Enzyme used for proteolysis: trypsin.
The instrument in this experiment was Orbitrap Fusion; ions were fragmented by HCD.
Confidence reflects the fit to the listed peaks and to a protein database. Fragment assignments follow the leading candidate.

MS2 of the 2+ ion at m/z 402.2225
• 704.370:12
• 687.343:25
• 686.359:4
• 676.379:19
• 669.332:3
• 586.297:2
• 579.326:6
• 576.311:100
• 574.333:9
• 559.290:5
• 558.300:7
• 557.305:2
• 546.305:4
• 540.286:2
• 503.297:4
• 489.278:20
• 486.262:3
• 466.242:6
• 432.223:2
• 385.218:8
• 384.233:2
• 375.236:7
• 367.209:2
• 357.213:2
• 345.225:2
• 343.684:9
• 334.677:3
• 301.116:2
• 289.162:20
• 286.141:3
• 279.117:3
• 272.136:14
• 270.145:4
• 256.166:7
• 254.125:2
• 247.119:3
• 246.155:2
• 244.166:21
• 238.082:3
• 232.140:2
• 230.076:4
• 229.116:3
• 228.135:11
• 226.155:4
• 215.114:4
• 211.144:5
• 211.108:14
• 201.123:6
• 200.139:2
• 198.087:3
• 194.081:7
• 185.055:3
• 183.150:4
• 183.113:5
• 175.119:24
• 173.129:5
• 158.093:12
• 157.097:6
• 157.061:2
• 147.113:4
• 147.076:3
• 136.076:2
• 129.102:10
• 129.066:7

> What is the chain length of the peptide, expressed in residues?
Number of residues: 8.

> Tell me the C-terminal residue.
Arginine, written R.

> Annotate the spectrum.
y6 576.311
y7-17 687.343
y1 175.119
y3 289.162
y5 489.278
b2-17 211.108
y3-17 272.136
y1-17 158.093
y7 704.370
b2 228.135
y7-18^2 343.684
y4-17 385.218
y6-18 558.300
int(SL) 201.123
int(SL-18) 183.113
int(SL-28) 173.129
y7-18 686.359
y2-17 215.114
y2 232.140
a2 200.139
y4-18 384.233

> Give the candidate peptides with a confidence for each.
1. VQSSLGGR 99%

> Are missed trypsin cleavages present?
None were missed.